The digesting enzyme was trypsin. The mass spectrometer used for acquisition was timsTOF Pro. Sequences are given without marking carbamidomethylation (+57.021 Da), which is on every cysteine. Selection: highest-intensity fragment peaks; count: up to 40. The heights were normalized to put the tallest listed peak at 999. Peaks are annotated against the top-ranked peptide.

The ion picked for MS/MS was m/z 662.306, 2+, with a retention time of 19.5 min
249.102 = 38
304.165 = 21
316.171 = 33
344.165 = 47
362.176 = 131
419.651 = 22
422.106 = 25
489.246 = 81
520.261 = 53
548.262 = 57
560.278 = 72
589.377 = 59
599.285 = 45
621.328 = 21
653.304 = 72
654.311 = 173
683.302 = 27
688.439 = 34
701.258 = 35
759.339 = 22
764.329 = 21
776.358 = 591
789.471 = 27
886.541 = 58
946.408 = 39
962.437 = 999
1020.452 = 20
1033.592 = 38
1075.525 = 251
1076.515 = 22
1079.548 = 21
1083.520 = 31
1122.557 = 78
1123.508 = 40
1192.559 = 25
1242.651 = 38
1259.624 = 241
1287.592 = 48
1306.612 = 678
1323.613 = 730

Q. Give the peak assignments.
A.
y(2) +ER	304.165
y(4) +GQ	489.246
y(5) +A	560.278
y(7) +DT	776.358
y(8) +W	962.437
y(9) +I	1075.525
b(3) +M(+15.99)TI	362.176
b(4) +W	548.262
b(6) +DT	764.329
b(9) +AGQ	1020.452
y(7)-NH3	759.339
b(3)-H2O	344.165
b(5)-CH4SO	599.285
a(4)	520.261
p-H2O^2+	653.304
p	1323.613

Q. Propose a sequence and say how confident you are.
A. M(+15.99)TIWDTAGQER
Probability: 0.99

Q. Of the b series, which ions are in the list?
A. b3, b4, b6 and b9.

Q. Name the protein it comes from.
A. small monomeric GTPase (L914_04947, W2NR92), residues 79 to 89; the same sequence is also encoded elsewhere (other genes: 3).

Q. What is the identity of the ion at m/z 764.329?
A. The identity of the m/z 764.329 peak is b(6): the first 6 residues (MTIWDT), charge 1+.